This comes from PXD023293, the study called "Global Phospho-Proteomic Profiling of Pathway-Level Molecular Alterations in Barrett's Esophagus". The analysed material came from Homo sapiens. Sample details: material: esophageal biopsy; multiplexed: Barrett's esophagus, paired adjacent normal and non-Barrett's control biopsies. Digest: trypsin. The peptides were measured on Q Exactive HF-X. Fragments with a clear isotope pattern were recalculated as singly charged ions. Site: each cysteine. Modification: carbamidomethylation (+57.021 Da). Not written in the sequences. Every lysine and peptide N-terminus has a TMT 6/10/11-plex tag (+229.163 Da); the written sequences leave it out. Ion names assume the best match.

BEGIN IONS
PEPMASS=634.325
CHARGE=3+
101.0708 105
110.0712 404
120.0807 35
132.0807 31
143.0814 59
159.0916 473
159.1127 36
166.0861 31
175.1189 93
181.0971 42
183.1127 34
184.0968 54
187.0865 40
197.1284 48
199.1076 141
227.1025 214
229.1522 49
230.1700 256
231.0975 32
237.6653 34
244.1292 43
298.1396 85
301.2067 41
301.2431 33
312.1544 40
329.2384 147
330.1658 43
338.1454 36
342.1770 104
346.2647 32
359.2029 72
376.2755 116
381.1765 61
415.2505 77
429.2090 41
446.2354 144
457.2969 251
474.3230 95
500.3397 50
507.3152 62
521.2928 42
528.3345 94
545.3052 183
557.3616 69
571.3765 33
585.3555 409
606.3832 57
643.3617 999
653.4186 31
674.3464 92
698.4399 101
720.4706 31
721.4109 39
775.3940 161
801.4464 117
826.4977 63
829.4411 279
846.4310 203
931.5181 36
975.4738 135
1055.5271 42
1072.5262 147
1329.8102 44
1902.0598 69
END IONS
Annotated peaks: y1 = 175.12, y3 = 359.20, y4 = 446.24, y5 = 545.31, y6 = 674.35, y7 = 775.39, y8 = 846.43, y9 = 975.47, y10 = 1072.53, b1 = 301.21, b3 = 415.25, b4 = 528.33, b5 = 643.36, b6 = 829.44, b8 = 1055.53, y3-NH3 = 342.18, y4-NH3 = 429.21, a4 = 500.34, a6 = 801.45, PE-CO internal = 199.11, PE internal = 227.10, TE internal = 231.10, PEA internal = 298.14, TEV-H2O internal = 312.15, TEV internal = 330.17, W immonium = 159.09, whole tag = 230.17
Peptide call: AGGLDWPEATEVSPSR
Posterior probability: 99%
Elemental formula: C80[13C]4H130N21[15N]O28
Cleavages seen: 13 of 15
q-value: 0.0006
Species: Homo sapiens
Measured neutral mass: 1899.953 Da
Residues whose order the peaks leave open: P14-S15